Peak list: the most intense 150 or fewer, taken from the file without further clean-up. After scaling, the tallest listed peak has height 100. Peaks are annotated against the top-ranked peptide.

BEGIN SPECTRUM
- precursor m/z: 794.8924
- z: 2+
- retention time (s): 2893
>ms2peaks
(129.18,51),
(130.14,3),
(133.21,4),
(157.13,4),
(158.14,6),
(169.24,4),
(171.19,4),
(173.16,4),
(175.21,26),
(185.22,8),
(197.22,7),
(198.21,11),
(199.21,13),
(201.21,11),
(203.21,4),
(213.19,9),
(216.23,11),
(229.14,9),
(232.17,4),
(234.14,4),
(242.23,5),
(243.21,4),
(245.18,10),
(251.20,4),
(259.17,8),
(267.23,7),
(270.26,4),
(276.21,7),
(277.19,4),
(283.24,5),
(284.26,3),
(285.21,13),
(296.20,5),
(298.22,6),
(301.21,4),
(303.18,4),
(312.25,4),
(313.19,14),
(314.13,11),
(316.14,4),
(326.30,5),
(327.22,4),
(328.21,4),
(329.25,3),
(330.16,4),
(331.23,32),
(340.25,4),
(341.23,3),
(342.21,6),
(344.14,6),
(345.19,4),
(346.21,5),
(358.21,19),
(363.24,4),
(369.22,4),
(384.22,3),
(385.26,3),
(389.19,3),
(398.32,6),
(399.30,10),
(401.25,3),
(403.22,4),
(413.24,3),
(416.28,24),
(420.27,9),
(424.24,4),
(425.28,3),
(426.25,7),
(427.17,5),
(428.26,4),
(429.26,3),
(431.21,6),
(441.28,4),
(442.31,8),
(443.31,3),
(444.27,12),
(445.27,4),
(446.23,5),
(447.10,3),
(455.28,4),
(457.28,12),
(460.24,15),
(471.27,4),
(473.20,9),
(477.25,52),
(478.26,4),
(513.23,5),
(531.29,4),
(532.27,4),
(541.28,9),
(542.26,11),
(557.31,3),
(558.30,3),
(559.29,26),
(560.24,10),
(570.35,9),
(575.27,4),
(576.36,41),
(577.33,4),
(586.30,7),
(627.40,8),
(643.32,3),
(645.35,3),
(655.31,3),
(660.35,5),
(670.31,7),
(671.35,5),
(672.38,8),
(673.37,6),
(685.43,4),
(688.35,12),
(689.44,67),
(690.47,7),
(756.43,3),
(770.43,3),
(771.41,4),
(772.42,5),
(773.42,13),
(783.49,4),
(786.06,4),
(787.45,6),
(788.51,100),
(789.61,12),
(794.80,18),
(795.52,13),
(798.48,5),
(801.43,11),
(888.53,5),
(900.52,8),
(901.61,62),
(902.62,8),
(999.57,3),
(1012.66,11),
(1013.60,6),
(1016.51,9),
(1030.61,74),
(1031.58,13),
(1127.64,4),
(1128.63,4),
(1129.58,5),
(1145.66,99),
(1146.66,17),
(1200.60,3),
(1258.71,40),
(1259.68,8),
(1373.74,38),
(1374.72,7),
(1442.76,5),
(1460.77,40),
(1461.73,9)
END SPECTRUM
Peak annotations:
| m/z | ion |
|---|---|
| 331.23 | y3 |
| 660.35 | b6 |
| 788.51 | b7 |
| 1030.61 | b9 |
| 1145.66 | b10 |
| 1258.71 | b11 |
| 1442.76 | b13 |
| 129.18 | y1-H2O |
| 201.21 | y2-NH3 |
| 197.22 | b2-H2O |
| 198.21 | b2-NH3 |
| 326.30 | b3-H2O |
| 441.28 | b4-H2O |
| 442.31 | b4-NH3 |
| 643.32 | b6-NH3 |
| 770.43 | b7-H2O |
| 771.41 | b7-NH3 |
| 1012.66 | b9-H2O |
| 1127.64 | b10-H2O |
| 1128.63 | b10-NH3 |
| 443.31 | b4-NH3 isotope |
| 789.61 | b7 isotope |
| 1031.58 | b9 isotope |
| 1146.66 | b10 isotope |
| 1259.68 | b11 isotope |
Peptide: LTEDNSQNQDLIAK (prob. 0.99)
Mods: none | Monoisotopic mass: 1587.7740 Da | Matched intensity: 33% | Bonds covered: 6 of 13 | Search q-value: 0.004 | Species: Homo sapiens | Peptide ends: one end was not made by the enzyme

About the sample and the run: Organism of origin: Homo sapiens. Cells lysed in T-PER with sonication, FASP trypsin digestion, high-pH reversed-phase tip fractionation into six fractions; nanoLC C18 80-min gradient on Orbitrap Fusion Lumos, DDA with HCD and ion-trap MS2. Experimental condition: run type: fraction series; strain: HCCLM3; material: cultured cells; health: hepatocellular carcinoma; medium: DMEM with 10% fetal bovine serum; extract: whole-cell lysate tryptic peptides, high-pH reversed-phase fractionated; fraction: 3. The peptides result from digestion with trypsin. Fragmentation method: HCD. Expect fragment mass errors of up to 0.5 m/z.